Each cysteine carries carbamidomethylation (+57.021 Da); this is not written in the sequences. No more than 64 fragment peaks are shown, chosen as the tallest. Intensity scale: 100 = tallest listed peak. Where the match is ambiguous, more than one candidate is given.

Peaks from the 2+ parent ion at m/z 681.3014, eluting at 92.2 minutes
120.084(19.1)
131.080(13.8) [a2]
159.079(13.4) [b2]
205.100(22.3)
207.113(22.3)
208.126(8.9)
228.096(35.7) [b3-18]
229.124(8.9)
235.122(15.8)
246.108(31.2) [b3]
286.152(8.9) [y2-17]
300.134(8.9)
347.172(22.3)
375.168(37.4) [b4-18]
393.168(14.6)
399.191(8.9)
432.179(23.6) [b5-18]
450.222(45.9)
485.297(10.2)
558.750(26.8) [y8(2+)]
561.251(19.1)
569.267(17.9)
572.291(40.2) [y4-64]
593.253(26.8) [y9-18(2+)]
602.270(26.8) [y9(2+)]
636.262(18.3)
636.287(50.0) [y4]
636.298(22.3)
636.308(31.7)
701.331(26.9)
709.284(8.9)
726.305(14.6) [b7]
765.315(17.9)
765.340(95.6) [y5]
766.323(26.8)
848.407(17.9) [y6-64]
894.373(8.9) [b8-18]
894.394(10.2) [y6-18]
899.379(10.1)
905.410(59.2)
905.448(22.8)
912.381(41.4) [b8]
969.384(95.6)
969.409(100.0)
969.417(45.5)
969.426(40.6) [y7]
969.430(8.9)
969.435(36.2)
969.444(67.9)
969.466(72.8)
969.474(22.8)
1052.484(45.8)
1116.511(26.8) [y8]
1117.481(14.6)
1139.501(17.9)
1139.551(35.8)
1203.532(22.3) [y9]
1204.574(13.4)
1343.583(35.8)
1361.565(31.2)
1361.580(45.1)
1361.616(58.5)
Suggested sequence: SASFGFEWM[Oxidation]QR (very strong)
Mass error: +0.9 ppm
Bond coverage: 6 of 10
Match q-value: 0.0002
Measured neutral mass: 1360.588 Da
Residues whose order the peaks leave open: S1-A2, G5-F6, M9-R11

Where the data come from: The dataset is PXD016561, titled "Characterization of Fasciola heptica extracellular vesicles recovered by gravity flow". Source organism: Fasciola hepatica. The sample: material: extracellular vesicles from excretory-secretory products; time: adult stage, 5 h culture; extract: gravity flow dialysis isolation. Digested with trypsin.